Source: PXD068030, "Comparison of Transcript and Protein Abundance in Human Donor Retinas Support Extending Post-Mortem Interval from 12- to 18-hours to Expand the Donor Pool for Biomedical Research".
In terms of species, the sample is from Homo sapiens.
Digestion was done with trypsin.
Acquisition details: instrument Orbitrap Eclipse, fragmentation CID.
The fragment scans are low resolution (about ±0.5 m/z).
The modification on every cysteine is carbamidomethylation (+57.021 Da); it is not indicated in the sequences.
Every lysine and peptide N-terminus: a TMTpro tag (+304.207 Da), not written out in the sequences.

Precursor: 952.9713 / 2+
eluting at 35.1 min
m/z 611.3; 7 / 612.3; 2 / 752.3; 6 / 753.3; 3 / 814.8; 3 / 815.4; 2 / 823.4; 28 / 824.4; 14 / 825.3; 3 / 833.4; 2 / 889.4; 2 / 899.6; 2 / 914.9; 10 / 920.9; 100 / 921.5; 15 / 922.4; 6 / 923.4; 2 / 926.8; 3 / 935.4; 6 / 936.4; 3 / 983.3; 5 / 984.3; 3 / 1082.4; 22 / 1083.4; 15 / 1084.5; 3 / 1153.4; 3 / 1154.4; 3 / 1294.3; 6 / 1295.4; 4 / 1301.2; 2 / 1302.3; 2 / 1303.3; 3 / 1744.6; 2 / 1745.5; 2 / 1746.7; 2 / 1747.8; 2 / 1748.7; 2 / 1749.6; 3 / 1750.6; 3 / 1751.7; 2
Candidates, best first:
#1 SSSADCAVPDCK [70%]
#2 something else [30%]
Neutral mass: 1903.928 Da
Ion assignments: {"611.3": "y2", "612.3": "y2 iso1", "752.3": "b5", "753.3": "b5 iso1", "823.4": "y4", "824.4": "y4 iso1", "922.4": "y5", "923.4": "y5 iso1", "983.3": "b7", "984.3": "b7 iso1", "1082.4": "b8", "1083.4": "b8 iso1", "1153.4": "y7"}